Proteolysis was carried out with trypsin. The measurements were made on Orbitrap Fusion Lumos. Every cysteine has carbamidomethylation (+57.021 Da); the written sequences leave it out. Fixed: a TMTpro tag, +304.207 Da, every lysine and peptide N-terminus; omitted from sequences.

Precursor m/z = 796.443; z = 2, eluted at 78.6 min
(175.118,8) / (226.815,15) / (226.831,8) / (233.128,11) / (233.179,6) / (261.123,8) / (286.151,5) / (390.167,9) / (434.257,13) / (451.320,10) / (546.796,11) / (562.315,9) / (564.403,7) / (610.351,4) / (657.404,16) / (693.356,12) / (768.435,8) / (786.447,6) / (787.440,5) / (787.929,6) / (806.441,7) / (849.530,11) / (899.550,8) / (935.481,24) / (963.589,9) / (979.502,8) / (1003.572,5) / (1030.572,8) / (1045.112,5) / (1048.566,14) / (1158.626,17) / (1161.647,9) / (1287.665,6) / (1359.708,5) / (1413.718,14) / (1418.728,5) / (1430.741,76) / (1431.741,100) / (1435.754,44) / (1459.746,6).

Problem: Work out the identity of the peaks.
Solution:
175.118,y1+
657.404,y5+
786.447,y6+
1030.572,y8+
1158.626,y9+
434.257,b1+
562.315,b2+
693.356,b3+
806.441,b4+
935.481,b5+
1048.566,b6+
1161.647,b7+
286.151,y2-NH3+
768.435,y6-H2O+
787.440,p-H2O++
787.929,p-NH3++

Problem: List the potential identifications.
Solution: EQMLELLQQR
Est. probability: 99%
Could also be: none close

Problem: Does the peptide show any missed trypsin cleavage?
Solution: Missed sites: 0.

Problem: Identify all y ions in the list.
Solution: y1, y5, y6, y8 and y9.